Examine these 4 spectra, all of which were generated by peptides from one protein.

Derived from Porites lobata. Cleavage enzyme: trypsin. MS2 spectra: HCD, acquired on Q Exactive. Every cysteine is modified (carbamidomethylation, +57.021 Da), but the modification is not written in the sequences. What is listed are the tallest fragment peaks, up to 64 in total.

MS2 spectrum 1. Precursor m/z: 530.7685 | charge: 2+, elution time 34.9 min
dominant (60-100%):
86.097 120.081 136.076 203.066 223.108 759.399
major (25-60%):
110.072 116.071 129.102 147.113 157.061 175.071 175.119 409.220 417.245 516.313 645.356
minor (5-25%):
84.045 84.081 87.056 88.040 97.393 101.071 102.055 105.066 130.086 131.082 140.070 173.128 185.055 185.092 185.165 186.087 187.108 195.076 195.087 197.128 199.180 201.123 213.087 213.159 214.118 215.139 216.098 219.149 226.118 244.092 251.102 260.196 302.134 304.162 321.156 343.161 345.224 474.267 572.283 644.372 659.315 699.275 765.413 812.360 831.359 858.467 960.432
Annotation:
y1: 175.12
y2: 304.16
y3: 417.25
y4: 516.31
y5: 645.36
y6: 759.40
y7: 858.47
b2: 203.07
b3: 302.13
b2-H2O: 185.06
a2: 175.07
int(VNE): 343.16
immonium E-H2O: 84.05
immonium L/I: 86.10
immonium N: 87.06
immonium D: 88.04
immonium E: 102.06
Likeliest peptide: SDVNEVIER
Conf.: confident, 99%

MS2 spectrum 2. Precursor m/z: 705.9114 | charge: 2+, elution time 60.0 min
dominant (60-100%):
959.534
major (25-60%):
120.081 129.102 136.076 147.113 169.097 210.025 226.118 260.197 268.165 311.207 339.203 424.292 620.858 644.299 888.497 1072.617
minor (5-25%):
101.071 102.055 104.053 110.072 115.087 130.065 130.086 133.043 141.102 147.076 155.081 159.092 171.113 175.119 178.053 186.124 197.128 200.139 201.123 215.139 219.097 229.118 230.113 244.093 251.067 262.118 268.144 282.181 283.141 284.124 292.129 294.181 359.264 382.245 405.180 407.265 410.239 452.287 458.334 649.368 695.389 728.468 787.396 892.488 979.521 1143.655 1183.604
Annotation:
y1: 147.11
y2: 260.20
y3: 359.26
y4: 458.33
y7: 728.47
y8: 888.50
y9: 959.53
y10: 1072.62
y11: 1143.66
y12²⁺: 620.86
y13²⁺: 649.37
b2: 171.11
b3: 268.17
b4: 339.20
b5: 452.29
y1-H2O: 129.10
y1-NH3: 130.09
a4: 311.21
a5: 424.29
int(GPA): 226.12
int(PAL): 282.18
immonium C(cam): 133.04
Likeliest peptide: LGPALACGNVVVLK
Conf.: confident, 99%

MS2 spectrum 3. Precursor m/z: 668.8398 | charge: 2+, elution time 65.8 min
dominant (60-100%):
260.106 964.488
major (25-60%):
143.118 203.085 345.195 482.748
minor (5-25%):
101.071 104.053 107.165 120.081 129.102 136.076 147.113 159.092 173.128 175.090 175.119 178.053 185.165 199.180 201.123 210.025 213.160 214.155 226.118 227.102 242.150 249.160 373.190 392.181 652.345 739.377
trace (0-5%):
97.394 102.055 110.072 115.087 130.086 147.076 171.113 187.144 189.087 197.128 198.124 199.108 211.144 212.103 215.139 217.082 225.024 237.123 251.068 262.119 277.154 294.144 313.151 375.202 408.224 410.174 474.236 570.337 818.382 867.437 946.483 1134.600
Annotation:
y1: 147.11
y4: 408.22
y6: 652.35
y7: 739.38
y8: 867.44
y9: 964.49
y9²⁺: 482.75
y11: 1134.60
b2: 203.09
b3: 260.11
b4: 373.19
y1-H2O: 129.10
y1-NH3: 130.09
y2-NH3: 277.15
y9-H2O: 946.48
y9-NH3²⁺: 474.24
a2: 175.09
a4: 345.20
int(GI-CO): 143.12
int(GI): 171.11
int(PQ-CO): 198.12
int(IP): 211.14
int(PQ): 226.12
int(AGI): 242.15
int(FGG): 262.12
int(PQS): 313.15
immonium Q: 101.07
immonium M: 104.05
immonium F: 120.08
Likeliest peptide: MAGIPQSPFGGFK
Conf.: confident, 99%

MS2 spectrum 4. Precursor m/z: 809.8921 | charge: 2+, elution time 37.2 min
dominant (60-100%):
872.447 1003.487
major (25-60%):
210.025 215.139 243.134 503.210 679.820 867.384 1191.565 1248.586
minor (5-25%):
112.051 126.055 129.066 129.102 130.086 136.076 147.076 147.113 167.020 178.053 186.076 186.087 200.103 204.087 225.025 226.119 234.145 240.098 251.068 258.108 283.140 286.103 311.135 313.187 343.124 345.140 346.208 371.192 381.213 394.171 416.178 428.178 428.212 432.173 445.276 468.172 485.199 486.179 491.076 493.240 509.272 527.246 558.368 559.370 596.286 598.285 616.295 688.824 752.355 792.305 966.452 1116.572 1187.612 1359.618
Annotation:
y1: 147.11
y2: 234.15
y3: 381.21
y4: 509.27
y6: 752.36
y7: 867.38
y8: 966.45
y10: 1191.57
y10²⁺: 596.29
y11: 1248.59
y12²⁺: 688.82
b2: 243.13
b3: 371.19
b4: 428.21
y1-H2O: 129.10
y1-NH3: 130.09
y12-NH3: 1359.62
y12-H2O²⁺: 679.82
a2: 215.14
int(QGP): 283.14
Likeliest peptide: IEQGPQVDNEQFSK
Conf.: confident, 99%

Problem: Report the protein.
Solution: Aldehyde dehydrogenase domain-containing protein (PLOB_00020019, A0ABN8RKQ5).

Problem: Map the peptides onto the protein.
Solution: LGPALACGNVVVLK (175-188), IEQGPQVDNEQFSK (335-348), SDVNEVIER (407-415), MAGIPQSPFGGFK (969-981).

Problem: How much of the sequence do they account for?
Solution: 5% of the sequence (50 out of 1005 residues).